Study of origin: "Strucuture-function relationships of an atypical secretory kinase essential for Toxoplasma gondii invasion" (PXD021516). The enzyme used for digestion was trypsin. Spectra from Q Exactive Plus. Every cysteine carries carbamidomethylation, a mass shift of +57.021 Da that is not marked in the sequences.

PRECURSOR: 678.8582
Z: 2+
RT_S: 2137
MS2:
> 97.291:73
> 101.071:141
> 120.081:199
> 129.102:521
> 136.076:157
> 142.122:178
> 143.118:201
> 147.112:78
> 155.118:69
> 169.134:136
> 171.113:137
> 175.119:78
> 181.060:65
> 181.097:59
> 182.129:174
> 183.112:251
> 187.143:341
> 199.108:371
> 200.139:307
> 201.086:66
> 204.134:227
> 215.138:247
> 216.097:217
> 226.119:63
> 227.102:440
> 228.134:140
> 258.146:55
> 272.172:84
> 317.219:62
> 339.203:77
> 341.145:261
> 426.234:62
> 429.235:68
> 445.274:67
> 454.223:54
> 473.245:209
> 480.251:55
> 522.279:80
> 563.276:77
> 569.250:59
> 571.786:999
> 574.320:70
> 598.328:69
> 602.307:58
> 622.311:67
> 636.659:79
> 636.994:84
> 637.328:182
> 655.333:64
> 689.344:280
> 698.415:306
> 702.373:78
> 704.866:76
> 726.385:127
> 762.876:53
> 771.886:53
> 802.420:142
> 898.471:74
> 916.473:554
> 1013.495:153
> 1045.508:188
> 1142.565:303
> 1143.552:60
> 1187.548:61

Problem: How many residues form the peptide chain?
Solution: Residues: 12.

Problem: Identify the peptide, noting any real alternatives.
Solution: LTPENIDEQLGK
Confidence in the match: 0.90

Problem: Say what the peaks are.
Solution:
571.786 y10++
916.473 y8
129.102 y1-H2O
187.143 a2
1142.565 y10
689.344 y6
341.145 int(PEN)
215.138 b2
204.134 y2
1045.508 y9
101.071 imm. Q
147.112 y1
563.276 y10-NH3++
574.320 y5
445.274 y4
622.311 y11++
317.219 y3

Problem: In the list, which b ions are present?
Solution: b2.

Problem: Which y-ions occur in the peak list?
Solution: y1, y2, y3, y4, y5, y6, y8, y9, y10 and y11.

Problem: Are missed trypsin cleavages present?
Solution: There are none.

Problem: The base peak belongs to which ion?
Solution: The ion y10++ accounts for m/z 571.786: the last 10 residues (PENIDEQLGK), charge 2+.